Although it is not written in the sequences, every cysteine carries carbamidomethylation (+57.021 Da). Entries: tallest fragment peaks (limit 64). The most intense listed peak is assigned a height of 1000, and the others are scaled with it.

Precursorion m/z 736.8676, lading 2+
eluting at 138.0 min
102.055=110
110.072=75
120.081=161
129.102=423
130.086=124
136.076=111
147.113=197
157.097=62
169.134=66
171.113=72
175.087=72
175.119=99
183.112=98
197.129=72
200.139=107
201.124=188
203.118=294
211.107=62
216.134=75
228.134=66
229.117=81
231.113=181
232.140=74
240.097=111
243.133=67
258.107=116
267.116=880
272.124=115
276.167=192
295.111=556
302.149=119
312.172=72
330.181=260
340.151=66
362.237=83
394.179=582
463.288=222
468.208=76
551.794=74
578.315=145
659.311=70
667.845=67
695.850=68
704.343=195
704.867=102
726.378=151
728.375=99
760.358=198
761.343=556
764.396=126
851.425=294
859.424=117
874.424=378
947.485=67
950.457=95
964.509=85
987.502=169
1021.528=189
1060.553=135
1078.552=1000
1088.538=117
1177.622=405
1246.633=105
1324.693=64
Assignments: a1 (102.055) | y1 (175.119) | a2 (201.124) | b2-H2O (211.107) | b2 (229.117) | y2 (276.167) | b3-H2O (340.151) | b4-H2O (468.208) | y7 (761.343) | y8 (874.424) | y9 (987.502)
Top candidate: EVEQLLGPTDDTR
Posterior probability: 0.95
Lower-ranked matches: none in contention
PTMs: none; Formula: C61H101N17O25; Monoisotopic mass: 1471.7155 Da; Precursor mass error: +3.5 ppm; Backbone bonds with an ion: 6 of 12; Organism: Danio rerio; Neutral mass: 1471.721 Da; Order taken from the database: E1-V2, E3-Q4, G7-D11
Another precursor seems to contribute: M[+15.9949]FVGGLSWDTSKK, charge 2, m/z 736.37; its peaks: y1 (147.113) | b2 (295.111) | y3 (362.237) | b3 (394.179) | y4 (463.288) | y5 (578.315) | y6 (764.396) | y7 (851.425) | y8 (964.509) | y9 (1021.528) | y10 (1078.552) | y11 (1177.622) | y12 (1324.693)

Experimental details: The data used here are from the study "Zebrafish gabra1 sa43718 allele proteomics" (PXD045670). Material from Danio rerio was analysed. Recorded for this sample: material: whole brain homogenate. Digestion enzyme: trypsin. Instrument | Q Exactive.